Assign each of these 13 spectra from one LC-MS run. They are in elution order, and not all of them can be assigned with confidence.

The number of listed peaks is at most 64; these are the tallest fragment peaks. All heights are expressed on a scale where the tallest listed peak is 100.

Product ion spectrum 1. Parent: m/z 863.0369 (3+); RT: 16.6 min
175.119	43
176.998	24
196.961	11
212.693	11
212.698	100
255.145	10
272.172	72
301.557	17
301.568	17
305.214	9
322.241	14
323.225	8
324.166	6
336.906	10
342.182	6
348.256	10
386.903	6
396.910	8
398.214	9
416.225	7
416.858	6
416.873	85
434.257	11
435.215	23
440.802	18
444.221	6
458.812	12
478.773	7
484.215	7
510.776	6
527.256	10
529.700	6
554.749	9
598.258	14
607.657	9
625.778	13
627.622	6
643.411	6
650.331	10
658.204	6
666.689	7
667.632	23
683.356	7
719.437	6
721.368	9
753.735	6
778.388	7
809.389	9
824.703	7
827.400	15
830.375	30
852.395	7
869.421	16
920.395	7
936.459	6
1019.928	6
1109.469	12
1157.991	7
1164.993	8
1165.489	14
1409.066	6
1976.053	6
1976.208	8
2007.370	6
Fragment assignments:
175.119 → y1
255.145 → y2-NH3
272.172 → y2
305.214 → intact tag
342.182 → y6-H3PO4²⁺
398.214 → y4-H3PO4
434.257 → b1
435.215 → y8-H3PO4²⁺
527.256 → y5-H3PO4
625.778 → y11-H3PO4²⁺
650.331 → b3
683.356 → y6-H3PO4
721.368 → b4
778.388 → b5
830.375 → p-H3PO4³⁺
869.421 → y8-H3PO4
920.395 → y18-H3PO4²⁺
936.459 → b7
1109.469 → b19-H3PO4²⁺
1157.991 → b20-H3PO4²⁺
Plausible peptides:
  [+304.2071]-ESEAGTGSSEHEDGEREGS[+79.9663]PR, confident

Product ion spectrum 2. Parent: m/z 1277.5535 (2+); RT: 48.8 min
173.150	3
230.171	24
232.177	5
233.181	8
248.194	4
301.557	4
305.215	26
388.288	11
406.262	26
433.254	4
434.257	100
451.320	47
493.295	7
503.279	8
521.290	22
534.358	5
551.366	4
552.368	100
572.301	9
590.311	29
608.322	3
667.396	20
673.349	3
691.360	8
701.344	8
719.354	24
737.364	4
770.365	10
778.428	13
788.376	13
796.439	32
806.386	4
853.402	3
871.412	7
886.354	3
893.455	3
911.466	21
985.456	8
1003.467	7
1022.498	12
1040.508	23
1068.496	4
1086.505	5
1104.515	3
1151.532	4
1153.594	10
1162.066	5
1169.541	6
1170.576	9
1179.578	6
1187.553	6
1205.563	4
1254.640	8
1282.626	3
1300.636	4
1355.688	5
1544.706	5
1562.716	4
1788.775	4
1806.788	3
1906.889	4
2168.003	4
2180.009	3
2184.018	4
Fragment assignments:
305.215 → intact tag
406.262 → a1
434.257 → b1
451.320 → y1
493.295 → a2
503.279 → b2-H2O
521.290 → b2
534.358 → y2-H2O
552.368 → y2
590.311 → b3-H2O
608.322 → b3
667.396 → y3
719.354 → b4-H2O
737.364 → b4
778.428 → y4-H2O
796.439 → y4
806.386 → b5-H3PO4
886.354 → b5-H2O
893.455 → y5-H2O
911.466 → y5
1022.498 → y6-H2O
1040.508 → y6
1153.594 → y7
1254.640 → y8
1355.688 → y9
Plausible peptides:
  [+304.2071]-ESSES[+79.9663]T[+79.9663]NTTIEDEDTK[+304.2071], probable

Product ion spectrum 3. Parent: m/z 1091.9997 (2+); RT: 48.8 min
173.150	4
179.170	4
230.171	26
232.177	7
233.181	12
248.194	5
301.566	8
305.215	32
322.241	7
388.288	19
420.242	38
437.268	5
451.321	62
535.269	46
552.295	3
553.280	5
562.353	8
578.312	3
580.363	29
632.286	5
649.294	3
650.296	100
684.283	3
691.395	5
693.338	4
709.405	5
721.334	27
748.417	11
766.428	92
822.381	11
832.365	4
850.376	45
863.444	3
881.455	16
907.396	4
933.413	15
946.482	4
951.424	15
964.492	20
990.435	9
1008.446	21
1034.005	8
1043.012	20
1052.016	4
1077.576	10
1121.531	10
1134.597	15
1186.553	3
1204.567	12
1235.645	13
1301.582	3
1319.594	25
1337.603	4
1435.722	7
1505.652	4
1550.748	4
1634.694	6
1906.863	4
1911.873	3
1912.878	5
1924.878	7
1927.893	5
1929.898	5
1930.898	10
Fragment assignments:
305.215 → intact tag
420.242 → b1
451.321 → y1
535.269 → b2
562.353 → y2-H2O
580.363 → y2
632.286 → b3-H2O
650.296 → b3
691.395 → y3-H2O
693.338 → a4
709.405 → y3
721.334 → b4
748.417 → y4-H2O
766.428 → y4
822.381 → a5
832.365 → b5-H2O
850.376 → b5
863.444 → y5-H2O
881.455 → y5
933.413 → b6-H2O
951.424 → b6
964.492 → y6-H3PO4
990.435 → b7-H2O
1008.446 → b7
1043.012 → p-H3PO4²⁺
1077.576 → y7-H3PO4
1121.531 → b8
1134.597 → y8-H3PO4
1204.567 → b9-H3PO4
1235.645 → y9-H3PO4
1319.594 → b10-H3PO4
1435.722 → y11-H3PO4
1505.652 → b12-H3PO4
1550.748 → y12-H3PO4
1634.694 → b13-H3PO4
Plausible peptides:
  [+304.2071]-DDDAETGLT[+79.9663]DGEEK[+304.2071], confident

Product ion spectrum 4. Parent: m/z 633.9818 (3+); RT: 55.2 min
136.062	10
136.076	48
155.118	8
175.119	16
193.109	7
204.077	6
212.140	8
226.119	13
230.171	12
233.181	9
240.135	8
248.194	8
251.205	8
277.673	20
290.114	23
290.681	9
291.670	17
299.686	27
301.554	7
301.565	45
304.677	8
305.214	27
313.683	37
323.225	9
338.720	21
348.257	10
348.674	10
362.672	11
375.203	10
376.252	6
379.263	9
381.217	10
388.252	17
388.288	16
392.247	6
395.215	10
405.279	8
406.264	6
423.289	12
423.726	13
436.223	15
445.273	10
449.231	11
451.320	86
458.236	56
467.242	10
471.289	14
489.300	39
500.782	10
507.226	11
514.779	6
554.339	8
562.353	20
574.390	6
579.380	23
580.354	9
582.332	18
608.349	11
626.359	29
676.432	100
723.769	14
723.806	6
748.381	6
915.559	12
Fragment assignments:
136.076 → imm Y
226.119 → PQ internal
305.214 → intact tag
313.683 → b3-H3PO4²⁺
338.720 → y3²⁺
362.672 → b3²⁺
395.215 → b4-H3PO4²⁺
406.264 → b1
423.726 → b5-H3PO4²⁺
451.320 → y1
489.300 → b2-H3PO4
507.226 → b6-H3PO4²⁺
562.353 → y2-NH3
579.380 → y2
608.349 → y8-H3PO4²⁺
626.359 → b3-H3PO4
676.432 → y3
915.559 → y6-H3PO4
Plausible peptides:
  [+304.2071]-TT[+79.9663]HYGS[+79.9663]LPQK[+304.2071], likely
  [+304.2071]-T[+79.9663]THYGS[+79.9663]LPQK[+304.2071], unlikely
The doubt is over which residue is modified.

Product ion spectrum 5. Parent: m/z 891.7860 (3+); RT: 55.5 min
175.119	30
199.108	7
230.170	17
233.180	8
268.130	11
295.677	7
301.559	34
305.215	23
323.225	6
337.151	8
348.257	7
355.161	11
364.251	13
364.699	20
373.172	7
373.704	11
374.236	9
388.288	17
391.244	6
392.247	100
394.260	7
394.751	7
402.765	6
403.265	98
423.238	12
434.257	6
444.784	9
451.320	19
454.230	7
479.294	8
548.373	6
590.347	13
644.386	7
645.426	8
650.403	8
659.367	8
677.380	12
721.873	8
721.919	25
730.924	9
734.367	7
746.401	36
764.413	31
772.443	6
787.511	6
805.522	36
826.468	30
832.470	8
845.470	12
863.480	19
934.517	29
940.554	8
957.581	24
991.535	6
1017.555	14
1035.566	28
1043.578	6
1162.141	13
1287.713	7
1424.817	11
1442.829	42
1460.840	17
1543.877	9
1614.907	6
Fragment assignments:
175.119 → y1
199.108 → PT internal
305.215 → intact tag
364.251 → a1
373.172 → PTSS internal
392.247 → b1
394.260 → y4-H2O²⁺
394.751 → y4-NH3²⁺
403.265 → y4²⁺
444.784 → y5-H3PO4²⁺
590.347 → b3
659.367 → b4-H2O
677.380 → b4
730.924 → y11-H3PO4²⁺
746.401 → b5-H2O
764.413 → b5
787.511 → y4-H2O
805.522 → y4
845.470 → b6-H2O
863.480 → b6
934.517 → b7
1017.555 → b8-H3PO4
1460.840 → y11-H3PO4
Plausible peptides:
  [+304.2071]-SPTSSVAT[+79.9663]PSSTIST[+79.9663]PTK[+304.2071]R, probable

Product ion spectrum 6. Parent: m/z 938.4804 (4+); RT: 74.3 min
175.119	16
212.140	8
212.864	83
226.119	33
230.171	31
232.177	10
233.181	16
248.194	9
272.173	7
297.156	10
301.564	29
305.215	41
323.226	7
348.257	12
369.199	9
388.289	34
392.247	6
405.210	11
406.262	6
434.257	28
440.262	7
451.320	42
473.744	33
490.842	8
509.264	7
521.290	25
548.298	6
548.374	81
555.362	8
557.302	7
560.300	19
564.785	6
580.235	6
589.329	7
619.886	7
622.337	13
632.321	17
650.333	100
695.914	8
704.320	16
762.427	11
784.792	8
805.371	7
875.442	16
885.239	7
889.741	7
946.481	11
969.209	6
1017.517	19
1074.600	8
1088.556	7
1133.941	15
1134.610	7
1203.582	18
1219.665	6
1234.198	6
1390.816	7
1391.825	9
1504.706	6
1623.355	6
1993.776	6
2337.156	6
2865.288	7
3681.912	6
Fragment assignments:
297.156 → PQA internal
305.215 → intact tag
406.262 → a1
434.257 → b1
451.320 → y1
490.842 → y3²⁺
521.290 → b2
548.374 → y2
555.362 → y4²⁺
619.886 → y5²⁺
622.337 → a3
632.321 → b3-H2O
650.333 → b3
875.442 → b5
946.481 → b6
1017.517 → b7
1088.556 → b8
1203.582 → b9
1504.706 → b12
Plausible peptides:
  [+304.2071]-ESEPQAAADATEVK[+304.2071]ES[+79.9663]T[+79.9663]EEK[+304.2071]PK[+304.2071], likely
  [+304.2071]-ESEPQAAADAT[+79.9663]EVK[+304.2071]ES[+79.9663]TEEK[+304.2071]PK[+304.2071], unlikely
  [+304.2071]-ESEPQAAADAT[+79.9663]EVK[+304.2071]EST[+79.9663]EEK[+304.2071]PK[+304.2071], unlikely
The doubt is over which residue is modified.

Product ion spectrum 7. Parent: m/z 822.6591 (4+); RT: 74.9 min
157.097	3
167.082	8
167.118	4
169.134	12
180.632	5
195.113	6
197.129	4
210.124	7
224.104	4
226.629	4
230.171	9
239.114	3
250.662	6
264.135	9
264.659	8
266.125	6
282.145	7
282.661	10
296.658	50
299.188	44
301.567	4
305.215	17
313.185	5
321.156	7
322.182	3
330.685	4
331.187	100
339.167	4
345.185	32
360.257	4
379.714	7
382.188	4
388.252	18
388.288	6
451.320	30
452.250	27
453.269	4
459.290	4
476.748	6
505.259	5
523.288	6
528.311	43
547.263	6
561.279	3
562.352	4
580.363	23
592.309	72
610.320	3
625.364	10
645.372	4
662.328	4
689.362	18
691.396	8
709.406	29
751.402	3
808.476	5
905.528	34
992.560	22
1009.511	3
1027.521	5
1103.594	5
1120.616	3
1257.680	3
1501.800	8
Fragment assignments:
264.135 → PPS-H2O internal
282.145 → PPS internal
305.215 → intact tag
339.167 → PPSG internal
382.188 → PFH internal
451.320 → y1
452.250 → b1
453.269 → y5²⁺
459.290 → b2-CH4SO
523.288 → b2
561.279 → PPSAAH internal
562.352 → y2-H2O
580.363 → y2
592.309 → b3-H3PO4
689.362 → y16³⁺
691.396 → y3-H2O
709.406 → y3
751.402 → y10²⁺
808.476 → y4
905.528 → y5
992.560 → y6
1027.521 → b8-H3PO4
1103.594 → y7-NH3
1120.616 → y7
1257.680 → y8
1501.800 → y10
Plausible peptides:
  [+304.2071]-M[+15.9949]AS[+79.9663]PPPSGPPSAAHTPFHQSPVEEK[+304.2071], probable

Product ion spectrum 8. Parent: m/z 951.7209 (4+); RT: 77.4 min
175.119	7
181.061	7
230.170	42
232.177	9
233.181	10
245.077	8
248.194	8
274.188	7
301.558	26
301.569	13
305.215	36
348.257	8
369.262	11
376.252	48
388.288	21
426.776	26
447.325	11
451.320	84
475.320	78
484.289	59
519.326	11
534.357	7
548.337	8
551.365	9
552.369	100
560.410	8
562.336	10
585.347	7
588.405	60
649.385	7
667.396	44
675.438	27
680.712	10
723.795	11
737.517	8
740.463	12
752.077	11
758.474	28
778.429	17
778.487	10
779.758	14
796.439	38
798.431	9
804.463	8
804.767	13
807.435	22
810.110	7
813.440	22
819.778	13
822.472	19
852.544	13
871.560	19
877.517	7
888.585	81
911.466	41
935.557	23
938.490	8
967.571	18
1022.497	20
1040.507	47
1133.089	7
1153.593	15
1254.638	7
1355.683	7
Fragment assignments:
305.215 → intact tag
369.262 → b1²⁺
451.320 → y1
534.357 → y2-H2O
552.369 → y2
649.385 → y3-H2O
667.396 → y3
737.517 → b1
778.429 → y4-H2O
796.439 → y4
911.466 → y5
1022.497 → y6-H2O
1040.507 → y6
1153.593 → y7
1254.638 → y8
1355.683 → y9
Plausible peptides:
  [+304.2071]-K[+304.2071]NDGVK[+304.2071]ES[+79.9663]S[+79.9663]ESTNTTIEDEDTK[+304.2071], unlikely
  [+304.2071]-K[+304.2071]NDGVK[+304.2071]ES[+79.9663]SES[+79.9663]TNTTIEDEDTK[+304.2071], unlikely
  [+304.2071]-K[+304.2071]NDGVK[+304.2071]ESS[+79.9663]ES[+79.9663]TNTTIEDEDTK[+304.2071], unlikely
  [+304.2071]-K[+304.2071]NDGVK[+304.2071]ESS[+79.9663]EST[+79.9663]NTTIEDEDTK[+304.2071], unlikely
The doubt is over which residue is modified.

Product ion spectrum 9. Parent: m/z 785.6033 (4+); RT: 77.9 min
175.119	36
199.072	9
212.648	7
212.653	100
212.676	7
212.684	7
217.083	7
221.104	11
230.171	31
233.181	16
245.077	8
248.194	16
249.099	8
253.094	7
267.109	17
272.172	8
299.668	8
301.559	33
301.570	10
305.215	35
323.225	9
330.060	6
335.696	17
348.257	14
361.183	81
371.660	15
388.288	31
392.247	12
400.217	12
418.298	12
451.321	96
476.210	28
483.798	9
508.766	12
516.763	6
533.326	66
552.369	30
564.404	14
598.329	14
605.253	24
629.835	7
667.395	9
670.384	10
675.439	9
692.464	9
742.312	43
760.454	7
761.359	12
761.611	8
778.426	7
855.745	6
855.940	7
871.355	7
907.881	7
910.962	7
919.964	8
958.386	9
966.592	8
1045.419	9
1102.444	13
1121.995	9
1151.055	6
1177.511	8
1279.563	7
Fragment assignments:
175.119 → y1
305.215 → intact tag
335.696 → b3²⁺
361.183 → y3
371.660 → y6²⁺
400.217 → b4²⁺
418.298 → b1
476.210 → y4
533.326 → b2
605.253 → y5
670.384 → b3
742.312 → y6
855.940 → b12-H3PO4²⁺
871.355 → y7
907.881 → y17-H3PO4²⁺
919.964 → b14-H3PO4²⁺
958.386 → y8
1045.419 → y9
1102.444 → y10
1121.995 → y21-H3PO4²⁺
Plausible peptides:
  [+304.2071]-LDHELSLDRES[+79.9663]EAGTGSSEHEDGER, likely
  [+304.2071]-LDHELS[+79.9663]LDRESEAGTGSSEHEDGER, unlikely
The doubt is over which residue is modified.

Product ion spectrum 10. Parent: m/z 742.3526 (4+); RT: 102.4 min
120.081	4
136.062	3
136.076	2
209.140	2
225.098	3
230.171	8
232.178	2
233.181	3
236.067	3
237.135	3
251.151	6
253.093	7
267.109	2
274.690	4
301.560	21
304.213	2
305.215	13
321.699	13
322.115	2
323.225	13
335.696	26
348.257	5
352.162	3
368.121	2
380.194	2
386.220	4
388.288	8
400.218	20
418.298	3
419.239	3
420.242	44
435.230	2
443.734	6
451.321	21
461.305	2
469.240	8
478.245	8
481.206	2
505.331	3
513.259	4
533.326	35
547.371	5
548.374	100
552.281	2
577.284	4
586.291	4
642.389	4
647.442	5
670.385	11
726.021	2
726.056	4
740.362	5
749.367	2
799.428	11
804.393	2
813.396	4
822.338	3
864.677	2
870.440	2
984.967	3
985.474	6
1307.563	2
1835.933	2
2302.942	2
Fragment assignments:
120.081 → imm F
209.140 → HV-CO internal
225.098 → DH-CO internal
237.135 → HV internal
251.151 → LH internal
253.093 → DH internal
267.109 → HE internal
274.690 → y2²⁺
305.215 → intact tag
335.696 → b3²⁺
352.162 → DHV internal
368.121 → DDH internal
380.194 → LHE internal
400.218 → b4²⁺
419.239 → y8³⁺
420.242 → b1
443.734 → b5²⁺
451.321 → y1
478.245 → b6-H3PO4²⁺
481.206 → IDDH internal
505.331 → a2
533.326 → b2
548.374 → y2
642.389 → a3
647.442 → y3
670.385 → b3
740.362 → y10²⁺
799.428 → b4
2302.942 → b17-NH3
Plausible peptides:
  [+304.2071]-DLHESS[+79.9663]FSLSGS[+79.9663]QIDDHVPK[+304.2071], likely
  [+304.2071]-DLHESS[+79.9663]FSLS[+79.9663]GSQIDDHVPK[+304.2071], unlikely
  [+304.2071]-DLHESS[+79.9663]FS[+79.9663]LSGSQIDDHVPK[+304.2071], unlikely
The doubt is over which residue is modified.

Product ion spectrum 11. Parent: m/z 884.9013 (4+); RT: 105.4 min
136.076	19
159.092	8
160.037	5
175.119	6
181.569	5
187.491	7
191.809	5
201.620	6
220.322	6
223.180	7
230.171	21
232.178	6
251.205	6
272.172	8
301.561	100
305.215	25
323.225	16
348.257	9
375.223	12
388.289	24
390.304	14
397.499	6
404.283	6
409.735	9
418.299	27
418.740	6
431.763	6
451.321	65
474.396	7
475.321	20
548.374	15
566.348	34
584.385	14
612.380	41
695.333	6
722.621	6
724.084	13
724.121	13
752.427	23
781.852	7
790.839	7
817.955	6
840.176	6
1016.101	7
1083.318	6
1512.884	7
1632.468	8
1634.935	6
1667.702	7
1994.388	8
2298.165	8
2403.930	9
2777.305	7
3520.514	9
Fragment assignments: none made
Plausible peptides: unknown

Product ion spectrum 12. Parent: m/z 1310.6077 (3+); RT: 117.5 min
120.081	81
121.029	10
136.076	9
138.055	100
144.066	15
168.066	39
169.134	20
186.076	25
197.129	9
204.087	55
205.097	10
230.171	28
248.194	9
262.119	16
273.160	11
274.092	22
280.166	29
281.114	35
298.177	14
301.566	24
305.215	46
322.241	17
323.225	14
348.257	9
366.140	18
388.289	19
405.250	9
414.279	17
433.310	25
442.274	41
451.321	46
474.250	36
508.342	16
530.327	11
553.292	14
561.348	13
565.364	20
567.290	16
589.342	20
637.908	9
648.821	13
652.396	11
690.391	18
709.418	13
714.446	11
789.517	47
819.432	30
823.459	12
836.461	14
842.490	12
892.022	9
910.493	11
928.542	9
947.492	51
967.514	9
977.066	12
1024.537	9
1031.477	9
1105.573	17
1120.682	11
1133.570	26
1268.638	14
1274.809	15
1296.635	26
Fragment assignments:
120.081 → imm F
136.076 → imm Y
280.166 → PVT-H2O internal
298.177 → PVT internal
305.215 → intact tag
414.279 → a1
433.310 → y1-H2O
442.274 → b1
451.321 → y1
474.250 → b5²⁺
508.342 → y2
561.348 → a2
565.364 → y3
567.290 → b6²⁺
589.342 → b2
648.821 → b7²⁺
652.396 → y4
690.391 → b3
709.418 → y5
819.432 → b4
823.459 → y7
910.493 → y8
947.492 → b5
967.514 → y9
1024.537 → y10
1105.573 → a6
1133.570 → b6
1268.638 → a7
1296.635 → b7
Plausible peptides:
  [+304.2071]-HFTEQWYPVTLPTGSGGSGGM[+15.9949]GS[+79.9663]GGGGGSGGGSGGK[+304.2071], unlikely
  [+304.2071]-HFTEQWYPVTLPTGSGGS[+79.9663]GGM[+15.9949]GSGGGGGSGGGSGGK[+304.2071], unlikely
  [+304.2071]-HFTEQWYPVTLPTGS[+79.9663]GGSGGM[+15.9949]GSGGGGGSGGGSGGK[+304.2071], unlikely
  [+304.2071]-HFTEQWYPVT[+79.9663]LPTGSGGSGGM[+15.9949]GSGGGGGSGGGSGGK[+304.2071], unlikely
The doubt is over which residue is modified.

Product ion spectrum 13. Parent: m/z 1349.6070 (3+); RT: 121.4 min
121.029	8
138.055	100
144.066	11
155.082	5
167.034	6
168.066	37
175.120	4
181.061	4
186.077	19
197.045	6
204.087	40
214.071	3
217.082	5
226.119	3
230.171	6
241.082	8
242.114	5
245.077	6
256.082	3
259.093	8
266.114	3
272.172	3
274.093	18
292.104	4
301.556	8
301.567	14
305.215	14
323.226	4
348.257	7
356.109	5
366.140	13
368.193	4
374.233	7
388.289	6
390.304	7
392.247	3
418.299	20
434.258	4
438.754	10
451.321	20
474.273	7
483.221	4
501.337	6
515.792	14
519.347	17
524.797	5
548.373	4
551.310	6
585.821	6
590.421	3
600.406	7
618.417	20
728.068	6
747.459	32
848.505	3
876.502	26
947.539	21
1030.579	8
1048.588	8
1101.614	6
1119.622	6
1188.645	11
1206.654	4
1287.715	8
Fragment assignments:
305.215 → intact tag
390.304 → a1
418.299 → b1
501.337 → b2-H2O
519.347 → b2
590.421 → a3
600.406 → b3-H2O
618.417 → b3
747.459 → b4
848.505 → a5
876.502 → b5
947.539 → b6
1030.579 → b7-H2O
1048.588 → b7
1101.614 → b8-H2O
1119.622 → b8
1188.645 → b9-H2O
1206.654 → b9
1287.715 → b10-H2O
Plausible peptides:
  [+304.2071]-LTVEEATASVSEGGGLQGISM[+15.9949]K[+304.2071]DS[+79.9663]DEEDEEDD, possible
  [+304.2071]-LTVEEATASVSEGGGLQGIS[+79.9663]M[+15.9949]K[+304.2071]DSDEEDEEDD, unlikely
  [+304.2071]-LTVEEATASVS[+79.9663]EGGGLQGISM[+15.9949]K[+304.2071]DSDEEDEEDD, unlikely
  [+304.2071]-LTVEEATAS[+79.9663]VSEGGGLQGISM[+15.9949]K[+304.2071]DSDEEDEEDD, unlikely
The doubt is over which residue is modified.

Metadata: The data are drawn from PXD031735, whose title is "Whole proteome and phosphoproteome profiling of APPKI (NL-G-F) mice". The sample comes from Mus musculus. Sample details: material: brain. The digest was prepared with trypsin. The measurements used Q Exactive HF as the mass spectrometer and HCD for fragmentation.